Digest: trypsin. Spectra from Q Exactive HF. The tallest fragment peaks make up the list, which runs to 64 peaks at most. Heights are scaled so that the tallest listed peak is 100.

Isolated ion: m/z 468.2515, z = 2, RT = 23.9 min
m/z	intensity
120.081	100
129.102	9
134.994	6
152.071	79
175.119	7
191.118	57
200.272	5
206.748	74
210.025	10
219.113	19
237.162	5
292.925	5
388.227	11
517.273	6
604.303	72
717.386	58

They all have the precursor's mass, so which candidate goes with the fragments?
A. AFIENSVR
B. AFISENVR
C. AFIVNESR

B, sequence AFISENVR. b and y ions with a match: 4 for A, 6 for B and 4 for C.

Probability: 99%
Peaks accounted for: 120.081 is imm(F); 175.119 is y1; 191.118 is a2; 219.113 is b2; 388.227 is y3; 517.273 is y4; 604.303 is y5; 717.386 is y6